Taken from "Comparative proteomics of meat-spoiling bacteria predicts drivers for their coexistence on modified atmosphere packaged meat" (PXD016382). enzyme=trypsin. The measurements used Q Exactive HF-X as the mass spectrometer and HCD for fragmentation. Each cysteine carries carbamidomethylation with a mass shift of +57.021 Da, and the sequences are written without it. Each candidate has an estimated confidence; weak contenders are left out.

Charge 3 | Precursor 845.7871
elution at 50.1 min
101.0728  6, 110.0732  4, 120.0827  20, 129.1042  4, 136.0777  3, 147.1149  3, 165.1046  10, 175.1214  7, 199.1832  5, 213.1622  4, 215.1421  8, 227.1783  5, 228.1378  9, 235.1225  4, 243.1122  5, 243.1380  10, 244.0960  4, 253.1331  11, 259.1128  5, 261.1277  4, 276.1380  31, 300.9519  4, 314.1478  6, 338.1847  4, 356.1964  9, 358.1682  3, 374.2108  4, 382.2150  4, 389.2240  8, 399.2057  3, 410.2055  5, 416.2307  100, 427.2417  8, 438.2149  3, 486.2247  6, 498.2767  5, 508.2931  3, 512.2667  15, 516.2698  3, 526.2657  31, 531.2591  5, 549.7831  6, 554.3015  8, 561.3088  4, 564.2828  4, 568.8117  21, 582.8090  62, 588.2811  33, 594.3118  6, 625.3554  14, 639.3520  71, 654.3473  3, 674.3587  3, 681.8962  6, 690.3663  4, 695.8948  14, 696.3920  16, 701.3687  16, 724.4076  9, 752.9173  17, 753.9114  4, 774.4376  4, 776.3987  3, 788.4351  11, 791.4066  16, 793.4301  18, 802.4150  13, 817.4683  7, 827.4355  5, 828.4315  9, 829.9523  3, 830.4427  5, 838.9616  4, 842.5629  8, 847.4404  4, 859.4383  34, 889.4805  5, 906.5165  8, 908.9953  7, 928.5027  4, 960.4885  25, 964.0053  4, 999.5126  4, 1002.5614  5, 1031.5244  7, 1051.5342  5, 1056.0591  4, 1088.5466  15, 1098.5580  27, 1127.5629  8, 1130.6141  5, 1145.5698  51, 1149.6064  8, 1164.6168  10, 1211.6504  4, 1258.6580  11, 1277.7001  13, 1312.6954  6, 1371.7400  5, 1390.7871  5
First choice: FQLAGHHPYILIGGATGTIGDPSGR
Assignment confidence: 99%
Formula: C114H175N33O33
Calculated monoisotopic mass: 2534.3030 Da
Precursor error: +14.4 ppm
Backbone bonds with an ion: 18 of 24
Observed mass: 2534.339 Da
Labelled peaks: 175.1214 y1, 416.2307 y4, 531.2591 y5, 588.2811 y6, 701.3687 y7, 802.4150 y8, 859.4383 y9, 960.4885 y10, 1031.5244 y11, 516.2698 y11(2+), 1088.5466 y12, 1145.5698 y13, 1258.6580 y14, 1371.7400 y15, 1130.6141 y23(2+), 276.1380 b2, 389.2240 b3, 654.3473 b6, 791.4066 b7, 1051.5342 b9, 526.2657 b9(2+), 1164.6168 b10, 582.8090 b10(2+), 1277.7001 b11, 639.3520 b11(2+), 1390.7871 b12, 695.8948 b12(2+), 724.4076 b13(2+), 752.9173 b14(2+), 788.4351 b15(2+), 838.9616 b16(2+), 399.2057 y4-NH3, 1127.5629 y13-H2O, 564.2828 y13-H2O(2+), 259.1128 b2-NH3, 829.9523 b16-H2O(2+), 830.4427 b16-NH3(2+), 908.9953 b18-H2O(2+), 199.1832 IL-CO internal, 215.1421 TI internal, 227.1783 IL internal, 228.1378 IGG internal, 235.1225 HP internal, 261.1277 PY internal, 374.2108 PYI internal, 101.0728 Imm-Q, 110.0732 Imm-H, 120.0827 Imm-F, 136.0777 Imm-Y, 696.3920 b12(2+) isotope